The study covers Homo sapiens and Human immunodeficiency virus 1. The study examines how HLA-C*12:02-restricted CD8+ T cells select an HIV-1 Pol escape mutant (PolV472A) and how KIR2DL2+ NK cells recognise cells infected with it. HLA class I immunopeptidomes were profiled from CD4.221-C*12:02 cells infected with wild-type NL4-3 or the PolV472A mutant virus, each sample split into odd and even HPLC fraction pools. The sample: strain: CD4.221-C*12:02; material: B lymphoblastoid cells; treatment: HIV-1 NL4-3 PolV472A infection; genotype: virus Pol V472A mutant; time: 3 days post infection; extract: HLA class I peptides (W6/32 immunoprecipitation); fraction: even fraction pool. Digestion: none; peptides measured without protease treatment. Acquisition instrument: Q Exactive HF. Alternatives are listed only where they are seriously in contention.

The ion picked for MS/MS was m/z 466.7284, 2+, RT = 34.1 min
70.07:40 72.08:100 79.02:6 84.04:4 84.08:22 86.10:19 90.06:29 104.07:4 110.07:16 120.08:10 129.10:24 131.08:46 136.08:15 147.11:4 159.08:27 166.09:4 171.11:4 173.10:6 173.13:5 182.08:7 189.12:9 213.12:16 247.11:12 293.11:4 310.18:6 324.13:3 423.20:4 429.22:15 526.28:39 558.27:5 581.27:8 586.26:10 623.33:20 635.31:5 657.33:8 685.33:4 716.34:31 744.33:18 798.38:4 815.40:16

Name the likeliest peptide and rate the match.
SAVGHEYVA
Reliability: 0.95
Runners-up: none

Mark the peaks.
90.06 -> y1, 189.12 -> y2, 159.08 -> b2, 581.27 -> b6, 744.33 -> b7, 171.11 -> y2-H2O, 131.08 -> a2, 716.34 -> a7, 293.11 -> internal EY, 324.13 -> internal GHE, 423.20 -> internal VGHE, 72.08 -> imm(V), 84.04 -> imm(E-H2O), 110.07 -> imm(H), 136.08 -> imm(Y)